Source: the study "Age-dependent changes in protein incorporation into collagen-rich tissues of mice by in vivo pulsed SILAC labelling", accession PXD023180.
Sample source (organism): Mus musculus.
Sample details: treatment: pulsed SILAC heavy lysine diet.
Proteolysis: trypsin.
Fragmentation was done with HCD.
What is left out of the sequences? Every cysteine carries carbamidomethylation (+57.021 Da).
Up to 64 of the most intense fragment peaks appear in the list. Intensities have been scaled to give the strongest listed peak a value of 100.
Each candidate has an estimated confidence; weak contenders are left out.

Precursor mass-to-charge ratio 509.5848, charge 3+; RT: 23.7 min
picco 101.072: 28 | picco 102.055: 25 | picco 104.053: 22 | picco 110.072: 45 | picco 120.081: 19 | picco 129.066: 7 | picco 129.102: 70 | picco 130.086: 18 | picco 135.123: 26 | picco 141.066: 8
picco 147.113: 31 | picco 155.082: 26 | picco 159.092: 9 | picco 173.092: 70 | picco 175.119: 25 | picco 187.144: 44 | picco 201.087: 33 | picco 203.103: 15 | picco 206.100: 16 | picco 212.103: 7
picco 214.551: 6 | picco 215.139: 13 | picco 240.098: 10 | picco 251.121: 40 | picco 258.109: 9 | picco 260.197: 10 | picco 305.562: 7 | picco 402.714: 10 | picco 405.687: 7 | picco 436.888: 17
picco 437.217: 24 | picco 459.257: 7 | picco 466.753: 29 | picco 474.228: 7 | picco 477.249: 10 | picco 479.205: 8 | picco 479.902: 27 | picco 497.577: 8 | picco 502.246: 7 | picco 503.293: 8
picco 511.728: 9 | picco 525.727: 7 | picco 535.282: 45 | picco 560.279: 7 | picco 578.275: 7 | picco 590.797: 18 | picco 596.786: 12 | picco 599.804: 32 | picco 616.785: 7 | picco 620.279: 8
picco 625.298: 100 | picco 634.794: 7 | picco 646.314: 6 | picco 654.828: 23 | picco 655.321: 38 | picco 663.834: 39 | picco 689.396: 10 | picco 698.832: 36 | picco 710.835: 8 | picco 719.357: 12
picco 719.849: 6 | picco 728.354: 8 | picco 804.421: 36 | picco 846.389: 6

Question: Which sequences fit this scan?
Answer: AEQEHGRLEGCLK [almost certain, 99%]

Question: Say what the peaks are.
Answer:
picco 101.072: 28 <imm(Q)> | picco 102.055: 25 <imm(E)> | picco 104.053: 22 <unassigned> | picco 110.072: 45 <imm(H)> | picco 120.081: 19 <unassigned> | picco 129.066: 7 <unassigned> | picco 129.102: 70 <y1-H2O> | picco 130.086: 18 <y1-NH3> | picco 135.123: 26 <unassigned> | picco 141.066: 8 <unassigned>
picco 147.113: 31 <y1> | picco 155.082: 26 <unassigned> | picco 159.092: 9 <unassigned> | picco 173.092: 70 <a2> | picco 175.119: 25 <unassigned> | picco 187.144: 44 <unassigned> | picco 201.087: 33 <b2> | picco 203.103: 15 <unassigned> | picco 206.100: 16 <unassigned> | picco 212.103: 7 <unassigned>
picco 214.551: 6 <unassigned> | picco 215.139: 13 <unassigned> | picco 240.098: 10 <unassigned> | picco 251.121: 40 <unassigned> | picco 258.109: 9 <unassigned> | picco 260.197: 10 <y2> | picco 305.562: 7 <unassigned> | picco 402.714: 10 <unassigned> | picco 405.687: 7 <unassigned> | picco 436.888: 17 <unassigned>
picco 437.217: 24 <unassigned> | picco 459.257: 7 <unassigned> | picco 466.753: 29 <y8++> | picco 474.228: 7 <unassigned> | picco 477.249: 10 <y4> | picco 479.205: 8 <unassigned> | picco 479.902: 27 <unassigned> | picco 497.577: 8 <unassigned> | picco 502.246: 7 <unassigned> | picco 503.293: 8 <unassigned>
picco 511.728: 9 <unassigned> | picco 525.727: 7 <unassigned> | picco 535.282: 45 <y9++> | picco 560.279: 7 <unassigned> | picco 578.275: 7 <unassigned> | picco 590.797: 18 <y10-H2O++> | picco 596.786: 12 <unassigned> | picco 599.804: 32 <y10++> | picco 616.785: 7 <unassigned> | picco 620.279: 8 <unassigned>
picco 625.298: 100 <unassigned> | picco 634.794: 7 <unassigned> | picco 646.314: 6 <unassigned> | picco 654.828: 23 <y11-H2O++> | picco 655.321: 38 <y11-NH3++> | picco 663.834: 39 <y11++> | picco 689.396: 10 <unassigned> | picco 698.832: 36 <unassigned> | picco 710.835: 8 <unassigned> | picco 719.357: 12 <unassigned>
picco 719.849: 6 <unassigned> | picco 728.354: 8 <y12++> | picco 804.421: 36 <unassigned> | picco 846.389: 6 <unassigned>

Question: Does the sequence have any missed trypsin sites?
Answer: Yes, 1; the enzyme did not cut after R7.

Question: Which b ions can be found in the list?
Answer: b2.

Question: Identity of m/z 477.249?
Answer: The identity of the m/z 477.249 peak is y4: the last 4 residues (GCLK), charge 1+.

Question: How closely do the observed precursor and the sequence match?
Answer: Expected m/z 509.5842; deviation +1.2 ppm.